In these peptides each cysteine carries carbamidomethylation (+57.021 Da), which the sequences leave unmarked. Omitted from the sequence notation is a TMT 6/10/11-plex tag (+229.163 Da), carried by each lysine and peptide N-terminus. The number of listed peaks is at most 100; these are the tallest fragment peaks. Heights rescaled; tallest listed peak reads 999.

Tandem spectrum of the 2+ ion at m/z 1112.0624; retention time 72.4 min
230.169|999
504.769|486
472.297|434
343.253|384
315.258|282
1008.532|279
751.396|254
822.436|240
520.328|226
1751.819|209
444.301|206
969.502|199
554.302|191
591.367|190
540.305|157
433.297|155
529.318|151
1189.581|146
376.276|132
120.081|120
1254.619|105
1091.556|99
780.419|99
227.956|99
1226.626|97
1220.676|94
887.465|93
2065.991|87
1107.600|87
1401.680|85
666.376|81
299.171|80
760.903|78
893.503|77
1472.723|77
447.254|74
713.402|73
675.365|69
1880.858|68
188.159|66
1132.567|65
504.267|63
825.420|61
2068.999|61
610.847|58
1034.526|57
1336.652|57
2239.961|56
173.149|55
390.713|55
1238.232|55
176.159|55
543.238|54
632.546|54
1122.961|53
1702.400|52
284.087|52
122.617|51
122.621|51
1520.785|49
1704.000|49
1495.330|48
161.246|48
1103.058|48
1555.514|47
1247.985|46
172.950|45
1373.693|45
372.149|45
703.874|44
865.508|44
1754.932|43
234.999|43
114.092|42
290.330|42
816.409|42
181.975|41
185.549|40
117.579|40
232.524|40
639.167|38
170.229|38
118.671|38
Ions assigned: 376.276 (y1), 433.297 (y2), 520.328 (y3), 591.367 (y4), 751.396 (y5), 822.436 (y6), 969.502 (y7), 1132.567 (y8), 1189.581 (y9), 1336.652 (y10), 1751.819 (y15), 1880.858 (y16), 343.253 (b1), 472.297 (b2), 713.402 (b5), 887.465 (b7), 1034.526 (b8), 1091.556 (b9), 1254.619 (b10), 1401.680 (b11), 1472.723 (b12), 315.258 (a1), 444.301 (a2), 1226.626 (a10), 1373.693 (a11), 1103.058 (prec-H2O²⁺), 120.081 (immonium F), 230.169 (cleaved tag)
Best hit: IEPSGSSFGYFACASGK
Probability: 0.99
Not ruled out: none found
Modifications: only the fixed ones
Calculated monoisotopic mass: 2222.1084 Da
Intensity explained: 56%
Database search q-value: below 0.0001
Protein match: Proteasome subunit alpha type-3 (Prosalpha7, Q9V5C6)
Residues: 152-168
Species: Drosophila melanogaster
Residues the ladder does not order: P3-G5

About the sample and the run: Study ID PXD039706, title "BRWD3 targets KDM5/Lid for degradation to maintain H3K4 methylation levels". Species sampled: Drosophila melanogaster. The sample: material: embryos; time: 18-24 h after egg laying; extract: anti-HA immunoprecipitation; mixed conditions: BRWD3-HA IP and Oregon-R control IP, 3 replicates each. The enzyme used for digestion was trypsin. Acquisition: HCD on Orbitrap Fusion.